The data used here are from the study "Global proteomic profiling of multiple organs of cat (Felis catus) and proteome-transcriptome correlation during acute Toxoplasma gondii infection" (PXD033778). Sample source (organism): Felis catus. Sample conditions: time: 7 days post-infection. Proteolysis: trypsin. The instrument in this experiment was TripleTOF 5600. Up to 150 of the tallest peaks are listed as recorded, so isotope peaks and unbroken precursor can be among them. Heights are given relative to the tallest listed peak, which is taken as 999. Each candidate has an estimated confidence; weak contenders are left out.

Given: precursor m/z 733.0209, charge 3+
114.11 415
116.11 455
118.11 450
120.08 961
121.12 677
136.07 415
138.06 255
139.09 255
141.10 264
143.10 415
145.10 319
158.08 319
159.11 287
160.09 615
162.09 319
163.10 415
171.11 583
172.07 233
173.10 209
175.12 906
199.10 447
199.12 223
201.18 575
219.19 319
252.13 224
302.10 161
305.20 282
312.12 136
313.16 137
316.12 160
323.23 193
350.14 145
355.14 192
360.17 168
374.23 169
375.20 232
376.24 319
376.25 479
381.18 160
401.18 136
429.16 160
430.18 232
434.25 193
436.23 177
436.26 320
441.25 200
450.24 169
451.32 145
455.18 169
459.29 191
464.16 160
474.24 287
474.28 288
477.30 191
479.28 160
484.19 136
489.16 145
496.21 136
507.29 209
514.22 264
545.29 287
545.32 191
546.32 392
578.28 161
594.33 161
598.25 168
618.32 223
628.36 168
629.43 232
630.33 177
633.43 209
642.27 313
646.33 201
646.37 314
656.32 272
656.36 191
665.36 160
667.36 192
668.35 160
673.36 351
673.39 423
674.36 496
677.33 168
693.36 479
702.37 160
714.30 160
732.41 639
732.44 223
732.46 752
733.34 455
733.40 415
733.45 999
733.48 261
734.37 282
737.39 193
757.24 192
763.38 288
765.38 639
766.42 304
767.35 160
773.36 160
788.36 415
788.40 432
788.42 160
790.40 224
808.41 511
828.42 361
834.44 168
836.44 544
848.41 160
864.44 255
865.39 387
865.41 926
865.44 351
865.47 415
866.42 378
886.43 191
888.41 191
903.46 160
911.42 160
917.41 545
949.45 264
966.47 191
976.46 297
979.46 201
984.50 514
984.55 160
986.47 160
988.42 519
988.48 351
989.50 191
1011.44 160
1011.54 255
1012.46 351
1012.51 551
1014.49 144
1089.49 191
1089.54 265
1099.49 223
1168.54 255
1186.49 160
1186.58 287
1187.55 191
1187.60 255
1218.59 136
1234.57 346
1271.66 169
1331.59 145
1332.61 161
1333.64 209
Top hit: [iTRAQ8plex]-ATSENGFPTAEDQAVAER
Match confidence: 99%
Next best: -
Modifications: an iTRAQ 8-plex tag on the N-terminus
Monoisotopic mass: 2196.0602 Da
Bonds covered: 13 of 17
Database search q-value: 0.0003
Protein match: mRNA export factor GLE1 (GLE1, A0ABI7Z3B5)
Protein's organism: Felis catus
Precursor neutral mass: 2196.041 Da
Annotation: 175.12 = y1; 375.20 = y3; 474.28 = y4; 673.36 = y6; 788.40 = y7; 917.41 = y8; 988.48 = y9; 1089.54 = y10; 1186.58 = y11; 1333.64 = y12; 911.42 = y17++; 376.25 = b1; 477.30 = b2; 693.36 = b4; 864.44 = b6; 1168.54 = y11-H2O; 459.29 = b2-H2O; 546.32 = b3-H2O; 790.40 = b5-NH3; 114.11 = tag reporter; 116.11 = tag reporter; 118.11 = tag reporter; 121.12 = tag reporter